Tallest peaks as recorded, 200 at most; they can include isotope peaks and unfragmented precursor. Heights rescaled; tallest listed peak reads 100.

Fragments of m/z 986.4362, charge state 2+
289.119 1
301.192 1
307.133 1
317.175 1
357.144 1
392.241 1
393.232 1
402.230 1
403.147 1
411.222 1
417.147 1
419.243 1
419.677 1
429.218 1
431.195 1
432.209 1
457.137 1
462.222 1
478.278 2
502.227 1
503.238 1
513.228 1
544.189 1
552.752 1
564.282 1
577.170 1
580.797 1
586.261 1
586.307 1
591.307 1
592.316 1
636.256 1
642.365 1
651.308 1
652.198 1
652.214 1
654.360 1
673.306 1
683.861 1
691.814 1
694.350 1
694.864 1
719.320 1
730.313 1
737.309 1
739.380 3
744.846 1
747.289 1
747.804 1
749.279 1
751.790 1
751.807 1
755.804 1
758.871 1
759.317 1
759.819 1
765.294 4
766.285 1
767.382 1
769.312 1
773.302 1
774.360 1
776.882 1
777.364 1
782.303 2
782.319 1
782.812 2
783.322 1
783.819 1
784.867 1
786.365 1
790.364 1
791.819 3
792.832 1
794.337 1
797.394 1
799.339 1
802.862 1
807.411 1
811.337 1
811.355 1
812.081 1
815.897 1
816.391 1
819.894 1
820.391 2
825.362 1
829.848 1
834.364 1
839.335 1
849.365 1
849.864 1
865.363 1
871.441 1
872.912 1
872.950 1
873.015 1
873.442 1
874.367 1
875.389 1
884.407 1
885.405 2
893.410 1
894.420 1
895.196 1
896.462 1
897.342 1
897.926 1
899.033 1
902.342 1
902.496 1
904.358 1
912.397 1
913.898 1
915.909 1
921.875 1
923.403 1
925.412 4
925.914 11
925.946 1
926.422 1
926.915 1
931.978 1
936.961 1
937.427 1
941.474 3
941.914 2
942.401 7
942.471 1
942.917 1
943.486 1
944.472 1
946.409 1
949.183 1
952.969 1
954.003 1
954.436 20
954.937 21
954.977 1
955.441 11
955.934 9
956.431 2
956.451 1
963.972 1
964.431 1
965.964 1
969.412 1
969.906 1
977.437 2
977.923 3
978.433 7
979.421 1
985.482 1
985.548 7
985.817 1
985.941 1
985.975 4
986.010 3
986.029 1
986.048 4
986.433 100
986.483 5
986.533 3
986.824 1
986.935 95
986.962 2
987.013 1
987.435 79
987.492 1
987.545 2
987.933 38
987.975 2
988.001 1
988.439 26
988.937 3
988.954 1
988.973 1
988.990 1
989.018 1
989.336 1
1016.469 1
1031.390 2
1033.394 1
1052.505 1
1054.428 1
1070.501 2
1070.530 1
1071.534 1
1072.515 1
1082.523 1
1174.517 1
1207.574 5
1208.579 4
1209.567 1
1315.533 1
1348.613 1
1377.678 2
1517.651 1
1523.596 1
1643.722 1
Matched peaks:
478.278	y4
592.316	y5
739.380	y6
941.474	y8
1070.530	y9
1207.574	y10
1377.678	y12
819.894	y14^2+
884.407	y15^2+
652.214	b6
765.294	b7
902.342	b8
1031.390	b9
747.804	b13^2+
1052.505	y9-H2O
875.389	y15-H2O^2+
577.170	b5-H2O
747.289	b7-H2O
782.319	b14-H2O^2+
782.812	b14-NH3^2+
839.335	b15-NH3^2+
954.436	parent-CH4SO^2+
977.437	parent-H2O^2+
977.923	parent-NH3^2+
986.433	parent^2+
820.391	y14^2+ isotope
942.471	y8 isotope
954.937	parent-CH4SO^2+ isotope
955.441	parent-CH4SO^2+ 2nd isotope
1071.534	y9 isotope
1208.579	y10 isotope
Peptide: GM(+15.99)ESC(+71.04)GIHETTFNSIMK
Posterior probability: 99%
Formula: C81H130N22O29S3
Calculated monoisotopic mass: 1970.8536 Da
Precursor mass error: +2.1 ppm
Cleavage: one end was not made by the enzyme

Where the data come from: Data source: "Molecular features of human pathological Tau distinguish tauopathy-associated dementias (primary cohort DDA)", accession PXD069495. Sample: Homo sapiens. Sample conditions: material: cerebral cortex; clinical group: chronic traumatic encephalopathy; extract: sarkosyl-insoluble fraction. The digesting enzyme was trypsin. Source instrument: timsTOF Pro.